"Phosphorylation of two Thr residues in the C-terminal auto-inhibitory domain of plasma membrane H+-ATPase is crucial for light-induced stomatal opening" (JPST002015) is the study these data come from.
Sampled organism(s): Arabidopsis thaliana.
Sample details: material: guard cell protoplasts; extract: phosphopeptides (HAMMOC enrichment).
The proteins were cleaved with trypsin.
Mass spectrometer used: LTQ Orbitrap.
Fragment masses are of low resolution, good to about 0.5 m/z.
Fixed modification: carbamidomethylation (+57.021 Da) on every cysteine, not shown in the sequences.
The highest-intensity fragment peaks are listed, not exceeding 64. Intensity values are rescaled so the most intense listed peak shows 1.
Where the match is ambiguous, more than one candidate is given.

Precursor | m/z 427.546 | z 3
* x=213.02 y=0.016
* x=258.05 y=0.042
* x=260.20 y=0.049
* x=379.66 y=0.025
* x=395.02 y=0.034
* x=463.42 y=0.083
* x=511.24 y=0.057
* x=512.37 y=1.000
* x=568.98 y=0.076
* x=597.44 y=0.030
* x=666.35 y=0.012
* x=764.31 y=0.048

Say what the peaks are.
512.37 y8++
463.42 y8-H3PO4++
568.98 y9++
260.20 y2
258.05 b3
395.02 parent-H3PO4+++
597.44 y10++
379.66 y9+++

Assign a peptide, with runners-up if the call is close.
SGIPRVS[+79.9663]EDLK - 99%